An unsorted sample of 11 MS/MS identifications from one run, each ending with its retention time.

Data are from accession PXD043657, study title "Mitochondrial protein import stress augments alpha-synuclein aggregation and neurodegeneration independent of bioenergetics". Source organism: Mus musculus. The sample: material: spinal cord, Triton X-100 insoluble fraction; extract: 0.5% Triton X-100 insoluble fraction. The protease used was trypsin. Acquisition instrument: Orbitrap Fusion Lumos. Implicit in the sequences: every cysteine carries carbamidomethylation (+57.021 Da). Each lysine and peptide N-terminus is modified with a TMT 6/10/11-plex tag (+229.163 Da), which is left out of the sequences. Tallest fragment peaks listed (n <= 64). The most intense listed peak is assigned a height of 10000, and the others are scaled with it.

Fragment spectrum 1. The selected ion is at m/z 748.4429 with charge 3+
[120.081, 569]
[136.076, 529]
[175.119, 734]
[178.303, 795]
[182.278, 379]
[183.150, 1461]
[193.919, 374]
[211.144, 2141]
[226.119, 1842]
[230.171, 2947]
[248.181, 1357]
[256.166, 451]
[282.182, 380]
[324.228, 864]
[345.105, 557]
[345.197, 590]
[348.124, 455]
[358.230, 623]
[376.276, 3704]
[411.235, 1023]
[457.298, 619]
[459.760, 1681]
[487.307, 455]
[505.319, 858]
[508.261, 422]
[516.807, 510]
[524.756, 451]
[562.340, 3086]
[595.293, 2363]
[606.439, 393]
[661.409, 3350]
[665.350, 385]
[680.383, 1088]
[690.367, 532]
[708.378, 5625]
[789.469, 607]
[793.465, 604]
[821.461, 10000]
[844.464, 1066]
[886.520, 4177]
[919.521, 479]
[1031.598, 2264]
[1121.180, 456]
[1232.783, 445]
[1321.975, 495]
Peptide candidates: {"DYSLLPLLAAAPQVGEK": 0.99}
Annotation:
136.076  imm. Y
183.150  LP-CO internal
211.144  LP internal
226.119  PQ internal
230.171  cleaved tag
256.166  LAA internal
324.228  LLP internal
345.197  b1
376.276  y1
487.307  y2-H2O
505.319  y2
508.261  b2
562.340  y3
595.293  b3
661.409  y4
680.383  a4
690.367  b4-H2O
708.378  b4
789.469  y5
793.465  a5
821.461  b5
886.520  y6
1031.598  b7
tR = 126.3 min

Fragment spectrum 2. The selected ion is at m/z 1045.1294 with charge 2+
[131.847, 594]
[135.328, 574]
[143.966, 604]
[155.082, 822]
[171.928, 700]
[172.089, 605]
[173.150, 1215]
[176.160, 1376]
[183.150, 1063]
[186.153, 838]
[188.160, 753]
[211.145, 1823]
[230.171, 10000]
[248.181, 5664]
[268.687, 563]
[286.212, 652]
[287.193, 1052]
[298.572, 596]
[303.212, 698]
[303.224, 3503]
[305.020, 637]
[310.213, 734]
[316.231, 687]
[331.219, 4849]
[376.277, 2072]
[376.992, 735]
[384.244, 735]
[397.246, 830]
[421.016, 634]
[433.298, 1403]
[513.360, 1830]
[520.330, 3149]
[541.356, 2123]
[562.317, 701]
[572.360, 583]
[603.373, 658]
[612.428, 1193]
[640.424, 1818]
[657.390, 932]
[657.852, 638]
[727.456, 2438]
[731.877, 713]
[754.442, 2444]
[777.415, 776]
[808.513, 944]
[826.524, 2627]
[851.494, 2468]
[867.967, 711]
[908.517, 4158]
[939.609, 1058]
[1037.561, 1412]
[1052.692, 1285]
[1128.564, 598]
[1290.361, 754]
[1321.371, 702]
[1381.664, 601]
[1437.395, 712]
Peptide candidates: {"TPLVSVLLEGPPHSGK": 0.99}
Annotation:
155.082  GP internal
183.150  PL-CO internal
211.145  PL internal
230.171  cleaved tag
303.224  a1
310.213  PLV internal
331.219  b1
376.277  y1
397.246  PLVS internal
433.298  y2
513.360  a3
520.330  y3
541.356  b3
612.428  a4
640.424  b4
657.390  y4
727.456  b5
754.442  y5
808.513  b6-H2O
826.524  b6
851.494  y6
908.517  y7
939.609  b7
1037.561  y8
1052.692  b8
tR = 104.6 min

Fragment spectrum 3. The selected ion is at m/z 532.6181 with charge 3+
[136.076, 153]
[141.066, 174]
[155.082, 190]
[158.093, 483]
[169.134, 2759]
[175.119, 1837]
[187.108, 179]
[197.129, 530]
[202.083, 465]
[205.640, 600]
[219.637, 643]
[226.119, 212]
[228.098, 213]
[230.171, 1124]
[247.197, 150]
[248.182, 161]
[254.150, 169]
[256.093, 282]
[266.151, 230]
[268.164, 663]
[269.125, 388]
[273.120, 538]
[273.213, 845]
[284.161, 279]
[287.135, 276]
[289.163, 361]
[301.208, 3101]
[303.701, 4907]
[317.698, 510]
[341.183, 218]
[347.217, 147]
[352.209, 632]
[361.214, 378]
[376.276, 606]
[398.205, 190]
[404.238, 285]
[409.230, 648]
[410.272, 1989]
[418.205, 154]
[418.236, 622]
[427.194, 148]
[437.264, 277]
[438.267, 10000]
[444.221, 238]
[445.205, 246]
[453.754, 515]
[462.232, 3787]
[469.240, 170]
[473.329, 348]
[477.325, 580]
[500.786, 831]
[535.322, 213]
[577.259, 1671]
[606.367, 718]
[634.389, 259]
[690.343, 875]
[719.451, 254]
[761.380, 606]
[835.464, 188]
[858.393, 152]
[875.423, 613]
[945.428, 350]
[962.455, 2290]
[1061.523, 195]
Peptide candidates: {"AHPVSNAIDGTER": 0.99}
Annotation:
158.093  y1-NH3
169.134  PV-CO internal
175.119  y1
187.108  VS internal
197.129  PV internal
202.083  SN internal
219.637  b2++
230.171  cleaved tag
266.151  PVS-H2O internal
268.164  b3++
273.120  SNA internal
273.213  a1
284.161  PVS internal
287.135  y2-NH3
301.208  b1
317.698  b4++
352.209  b5-H2O++
361.214  b5++
398.205  PVSN internal
409.230  b6-H2O++
410.272  a2
418.236  b6++
438.267  b2
444.221  y4-H2O
445.205  y4-NH3
453.754  b7++
462.232  y4
469.240  PVSNA internal
535.322  b3
577.259  y5
634.389  b4
690.343  y6
761.380  y7
835.464  b6
858.393  y8-NH3
875.423  y8
945.428  y9-NH3
962.455  y9
1061.523  y10
tR = 32.0 min

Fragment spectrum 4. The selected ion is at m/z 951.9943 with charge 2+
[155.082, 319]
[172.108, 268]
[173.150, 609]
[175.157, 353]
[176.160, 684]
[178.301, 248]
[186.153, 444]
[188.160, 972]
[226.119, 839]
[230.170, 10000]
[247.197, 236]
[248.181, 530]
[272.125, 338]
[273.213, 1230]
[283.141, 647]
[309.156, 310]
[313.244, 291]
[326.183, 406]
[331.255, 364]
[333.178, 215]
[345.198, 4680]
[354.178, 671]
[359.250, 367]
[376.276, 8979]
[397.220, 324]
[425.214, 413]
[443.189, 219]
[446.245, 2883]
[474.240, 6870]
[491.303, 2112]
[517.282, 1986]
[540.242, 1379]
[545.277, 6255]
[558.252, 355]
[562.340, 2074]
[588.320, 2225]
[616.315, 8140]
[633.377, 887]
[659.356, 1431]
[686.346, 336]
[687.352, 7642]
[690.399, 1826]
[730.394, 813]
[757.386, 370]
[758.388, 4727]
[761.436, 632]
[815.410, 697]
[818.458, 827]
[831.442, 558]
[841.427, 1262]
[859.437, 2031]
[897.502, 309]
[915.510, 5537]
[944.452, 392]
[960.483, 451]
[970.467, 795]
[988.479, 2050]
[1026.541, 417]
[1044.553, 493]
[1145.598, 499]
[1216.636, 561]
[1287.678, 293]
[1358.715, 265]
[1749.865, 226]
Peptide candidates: {"DEAAAATEPGAGAADK": 0.99}
Annotation:
155.082  PG internal
226.119  PGA internal
230.170  cleaved tag
272.125  EAA internal
283.141  PGAG internal
345.198  b1
354.178  PGAGA internal
359.250  y1-NH3
376.276  y1
425.214  PGAGAA internal
446.245  a2
474.240  b2
491.303  y2
517.282  a3
545.277  b3
562.340  y3
588.320  a4
616.315  b4
633.377  y4
659.356  a5
687.352  b5
690.399  y5
730.394  a6
758.388  b6
761.436  y6
818.458  y7
831.442  a7
841.427  b7-H2O
859.437  b7
897.502  y8-H2O
915.510  y8
960.483  a8
970.467  b8-H2O
988.479  b8
1026.541  y9-H2O
1044.553  y9
1145.598  y10
1216.636  y11
1287.678  y12
1358.715  y13
tR = 55.8 min

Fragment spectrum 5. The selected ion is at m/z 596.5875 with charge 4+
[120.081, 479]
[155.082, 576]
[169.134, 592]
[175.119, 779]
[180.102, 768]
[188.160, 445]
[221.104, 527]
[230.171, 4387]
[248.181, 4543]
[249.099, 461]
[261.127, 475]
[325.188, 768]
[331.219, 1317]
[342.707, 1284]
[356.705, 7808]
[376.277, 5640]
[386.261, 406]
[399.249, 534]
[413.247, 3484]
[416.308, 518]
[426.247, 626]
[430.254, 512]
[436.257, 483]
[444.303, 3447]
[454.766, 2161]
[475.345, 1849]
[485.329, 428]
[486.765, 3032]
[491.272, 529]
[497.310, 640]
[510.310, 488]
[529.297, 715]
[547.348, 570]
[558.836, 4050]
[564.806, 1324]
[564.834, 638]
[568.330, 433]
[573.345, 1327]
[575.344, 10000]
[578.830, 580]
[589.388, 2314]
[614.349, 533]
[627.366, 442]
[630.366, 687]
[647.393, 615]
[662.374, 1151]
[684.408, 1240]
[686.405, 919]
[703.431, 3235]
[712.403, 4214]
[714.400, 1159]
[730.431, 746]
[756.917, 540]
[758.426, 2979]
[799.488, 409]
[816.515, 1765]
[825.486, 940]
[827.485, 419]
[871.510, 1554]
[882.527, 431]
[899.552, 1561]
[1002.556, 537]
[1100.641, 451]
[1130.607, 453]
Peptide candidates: {"TLEGQLMQHPGLGIPRPGPR": 0.99}
Annotation:
175.119  y1
230.171  cleaved tag
325.188  PGLG internal
331.219  b1
416.308  a2
426.247  y4
444.303  b2
510.310  y10++
558.836  y11++
573.345  b3
627.366  y12++
630.366  b4
662.374  y6-NH3
730.431  a5
756.917  y14++
758.426  b5
871.510  b6
1002.556  b7
1130.607  b8
tR = 78.8 min

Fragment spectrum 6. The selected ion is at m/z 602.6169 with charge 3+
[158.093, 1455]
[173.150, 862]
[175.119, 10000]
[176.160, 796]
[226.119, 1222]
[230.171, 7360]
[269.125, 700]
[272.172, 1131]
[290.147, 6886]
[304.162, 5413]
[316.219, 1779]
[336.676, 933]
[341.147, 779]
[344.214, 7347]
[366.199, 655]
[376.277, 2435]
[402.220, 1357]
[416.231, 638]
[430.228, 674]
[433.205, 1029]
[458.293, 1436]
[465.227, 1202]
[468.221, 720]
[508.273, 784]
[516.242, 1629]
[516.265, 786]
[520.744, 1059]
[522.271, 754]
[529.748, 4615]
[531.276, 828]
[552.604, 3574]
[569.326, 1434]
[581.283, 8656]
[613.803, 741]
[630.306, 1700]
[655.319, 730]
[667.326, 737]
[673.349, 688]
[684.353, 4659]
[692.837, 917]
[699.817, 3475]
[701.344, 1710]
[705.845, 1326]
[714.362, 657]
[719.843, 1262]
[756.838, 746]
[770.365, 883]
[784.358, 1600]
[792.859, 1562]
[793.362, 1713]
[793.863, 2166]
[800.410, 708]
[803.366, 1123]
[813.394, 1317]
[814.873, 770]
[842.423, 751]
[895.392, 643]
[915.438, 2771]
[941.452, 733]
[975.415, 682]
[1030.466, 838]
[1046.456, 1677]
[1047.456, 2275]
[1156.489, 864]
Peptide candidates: {"NPQDEQERM[+15.9949]EER": 0.99}
Annotation:
158.093  y1-NH3
175.119  y1
230.171  cleaved tag
304.162  y2
316.219  a1
341.147  PQD internal
344.214  b1
433.205  y3
516.242  y4-CH4SO
569.326  b3
581.283  prec-CH4SO+++
613.803  b8++
667.326  b4-NH3
684.353  b4
813.394  b5
941.452  b6
tR = 13.8 min

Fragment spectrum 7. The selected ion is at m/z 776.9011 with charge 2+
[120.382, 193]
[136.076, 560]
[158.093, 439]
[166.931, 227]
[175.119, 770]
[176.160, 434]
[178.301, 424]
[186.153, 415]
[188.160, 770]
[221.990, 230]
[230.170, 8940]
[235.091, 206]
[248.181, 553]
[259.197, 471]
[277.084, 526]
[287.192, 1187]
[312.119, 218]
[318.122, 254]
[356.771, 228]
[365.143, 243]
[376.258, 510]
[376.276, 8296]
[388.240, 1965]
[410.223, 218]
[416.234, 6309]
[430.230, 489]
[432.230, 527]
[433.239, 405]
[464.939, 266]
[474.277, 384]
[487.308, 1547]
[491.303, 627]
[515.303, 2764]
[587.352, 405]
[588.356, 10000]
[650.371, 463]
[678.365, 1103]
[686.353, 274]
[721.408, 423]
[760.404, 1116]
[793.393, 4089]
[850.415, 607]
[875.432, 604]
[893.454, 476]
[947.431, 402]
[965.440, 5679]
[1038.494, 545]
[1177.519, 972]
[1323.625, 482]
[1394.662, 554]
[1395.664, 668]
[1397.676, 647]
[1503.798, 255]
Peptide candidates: {"GEVYDGDPDK": 0.99}
Annotation:
136.076  imm. Y
230.170  cleaved tag
259.197  a1
287.192  b1
376.276  y1
388.240  a2
416.234  b2
474.277  y2-NH3
487.308  a3
491.303  y2
515.303  b3
588.356  y3
650.371  a4
678.365  b4
686.353  y4-NH3
760.404  y5
793.393  b5
850.415  b6
875.432  y6
947.431  b7-H2O
965.440  b7
1038.494  y7
1177.519  b9
tR = 58.5 min

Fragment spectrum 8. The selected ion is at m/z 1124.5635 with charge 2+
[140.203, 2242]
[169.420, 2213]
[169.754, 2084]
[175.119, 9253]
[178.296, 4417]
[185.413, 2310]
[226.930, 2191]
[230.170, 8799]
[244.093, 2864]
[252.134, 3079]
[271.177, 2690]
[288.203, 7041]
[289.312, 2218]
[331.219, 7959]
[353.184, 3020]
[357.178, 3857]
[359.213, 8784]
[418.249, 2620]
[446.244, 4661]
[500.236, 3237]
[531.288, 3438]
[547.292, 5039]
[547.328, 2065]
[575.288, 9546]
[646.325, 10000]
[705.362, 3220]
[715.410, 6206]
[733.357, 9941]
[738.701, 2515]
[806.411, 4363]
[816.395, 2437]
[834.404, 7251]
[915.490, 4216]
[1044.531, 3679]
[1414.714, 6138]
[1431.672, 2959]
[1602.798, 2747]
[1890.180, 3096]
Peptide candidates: {"ESEASTPTATEAEALGGELR": 0.99}
Annotation:
175.119  y1
230.170  cleaved tag
244.093  GGE internal
271.177  y2-NH3
288.203  y2
331.219  a1
357.178  ASTP internal
359.213  b1
418.249  a2
446.244  b2
500.236  PTATE internal
531.288  y5
547.292  a3
575.288  b3
646.325  b4
705.362  a5
715.410  y7
733.357  b5
806.411  a6
816.395  b6-H2O
834.404  b6
915.490  y9
1044.531  y10
1414.714  y14
1602.798  y16
tR = 87.7 min

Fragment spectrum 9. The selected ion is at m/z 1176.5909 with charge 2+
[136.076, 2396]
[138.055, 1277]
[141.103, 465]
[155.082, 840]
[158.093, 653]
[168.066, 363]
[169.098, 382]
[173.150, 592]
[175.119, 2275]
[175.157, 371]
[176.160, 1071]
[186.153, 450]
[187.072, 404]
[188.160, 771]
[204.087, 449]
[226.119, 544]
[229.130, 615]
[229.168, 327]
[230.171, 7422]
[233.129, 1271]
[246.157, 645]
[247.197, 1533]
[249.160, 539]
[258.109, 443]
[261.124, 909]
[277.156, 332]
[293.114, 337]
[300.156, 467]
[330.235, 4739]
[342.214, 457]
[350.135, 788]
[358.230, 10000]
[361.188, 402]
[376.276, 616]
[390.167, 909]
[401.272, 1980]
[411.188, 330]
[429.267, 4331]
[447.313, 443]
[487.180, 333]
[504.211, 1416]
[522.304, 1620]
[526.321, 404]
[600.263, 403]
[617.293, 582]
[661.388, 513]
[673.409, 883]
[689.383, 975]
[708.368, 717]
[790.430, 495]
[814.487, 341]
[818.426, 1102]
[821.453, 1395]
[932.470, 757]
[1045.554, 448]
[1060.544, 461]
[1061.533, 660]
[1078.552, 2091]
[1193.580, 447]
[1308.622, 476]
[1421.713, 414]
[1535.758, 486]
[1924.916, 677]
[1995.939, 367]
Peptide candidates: {"QAPYENLNDQELGEYLAR": 0.99}
Annotation:
136.076  imm. Y
141.103  AP-CO internal
158.093  y1-NH3
169.098  AP internal
175.119  y1
187.072  GE internal
229.130  y2-NH3
230.171  cleaved tag
233.129  PY-CO internal
246.157  y2
249.160  YL-CO internal
258.109  QE internal
261.124  PY internal
277.156  YL internal
293.114  YE internal
300.156  ELG internal
330.235  a1
342.214  y3-NH3
350.135  GEY internal
358.230  b1
390.167  PYE internal
401.272  a2
429.267  b2
487.180  NDQE internal
504.211  PYEN internal
522.304  y4
526.321  b3
617.293  PYENL internal
661.388  a4
689.383  b4
708.368  y6
790.430  a5
818.426  b5
821.453  y7
932.470  b6
1045.554  b7
1060.544  y9-H2O
1061.533  y9-NH3
1078.552  y9
1193.580  y10
tR = 98.7 min

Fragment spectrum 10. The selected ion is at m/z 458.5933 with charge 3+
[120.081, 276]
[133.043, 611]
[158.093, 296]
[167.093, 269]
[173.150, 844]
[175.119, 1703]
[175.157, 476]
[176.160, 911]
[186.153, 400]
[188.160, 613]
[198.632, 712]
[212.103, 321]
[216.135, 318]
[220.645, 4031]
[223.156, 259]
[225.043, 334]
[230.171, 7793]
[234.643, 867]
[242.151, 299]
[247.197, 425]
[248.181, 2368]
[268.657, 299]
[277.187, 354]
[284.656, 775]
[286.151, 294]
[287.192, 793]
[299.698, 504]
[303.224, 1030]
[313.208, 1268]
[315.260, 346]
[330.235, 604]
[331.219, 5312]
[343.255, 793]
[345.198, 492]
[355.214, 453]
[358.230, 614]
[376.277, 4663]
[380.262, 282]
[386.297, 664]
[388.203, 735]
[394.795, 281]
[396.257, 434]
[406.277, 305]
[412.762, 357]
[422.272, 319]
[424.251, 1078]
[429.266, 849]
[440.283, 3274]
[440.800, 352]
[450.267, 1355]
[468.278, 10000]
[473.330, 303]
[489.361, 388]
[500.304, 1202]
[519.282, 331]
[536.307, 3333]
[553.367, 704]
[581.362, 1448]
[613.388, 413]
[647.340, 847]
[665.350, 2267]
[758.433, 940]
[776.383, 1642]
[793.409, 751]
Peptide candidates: {"THIQECK": 0.99}
Annotation:
133.043  imm. C(cam)
230.171  cleaved tag
234.643  b2++
242.151  IQ internal
268.657  y2++
303.224  a1
331.219  b1
355.214  b4++
376.277  y1
388.203  y4-H2O++
440.283  a2
450.267  b2-H2O
468.278  b2
519.282  y2-NH3
536.307  y2
553.367  a3
581.362  b3
647.340  y3-H2O
665.350  y3
776.383  y4-NH3
793.409  y4
tR = 28.1 min

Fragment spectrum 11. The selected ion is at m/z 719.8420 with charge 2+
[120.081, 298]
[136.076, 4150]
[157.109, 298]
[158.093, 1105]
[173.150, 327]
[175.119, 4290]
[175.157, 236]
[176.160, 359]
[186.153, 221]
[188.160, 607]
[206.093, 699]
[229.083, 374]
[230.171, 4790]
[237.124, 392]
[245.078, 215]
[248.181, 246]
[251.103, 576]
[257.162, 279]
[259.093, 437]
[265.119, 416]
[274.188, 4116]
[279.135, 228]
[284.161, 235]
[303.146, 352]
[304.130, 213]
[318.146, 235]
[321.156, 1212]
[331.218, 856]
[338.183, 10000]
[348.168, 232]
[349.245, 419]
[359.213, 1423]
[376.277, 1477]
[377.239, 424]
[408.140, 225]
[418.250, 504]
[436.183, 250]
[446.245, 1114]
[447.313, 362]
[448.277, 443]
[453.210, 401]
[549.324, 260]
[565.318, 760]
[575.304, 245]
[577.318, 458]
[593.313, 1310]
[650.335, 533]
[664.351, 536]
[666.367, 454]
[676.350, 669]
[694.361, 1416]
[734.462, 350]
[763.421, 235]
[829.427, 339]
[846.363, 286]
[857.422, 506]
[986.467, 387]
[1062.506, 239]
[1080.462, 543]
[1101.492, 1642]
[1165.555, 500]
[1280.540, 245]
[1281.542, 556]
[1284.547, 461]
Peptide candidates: {"ESFTYEDYR": 0.99}
Annotation:
120.081  imm. F
136.076  imm. Y
157.109  y1-H2O
158.093  y1-NH3
175.119  y1
230.171  cleaved tag
237.124  TY-CO internal
245.078  ED internal
265.119  TY internal
321.156  y2-NH3
331.218  a1
338.183  y2
359.213  b1
408.140  YED internal
418.250  a2
436.183  y3-NH3
446.245  b2
453.210  y3
565.318  a3
575.304  b3-H2O
593.313  b3
666.367  a4
676.350  b4-H2O
694.361  b4
829.427  a5
846.363  y6
857.422  b5
986.467  b6
1080.462  y8
1101.492  b7
tR = 73.3 min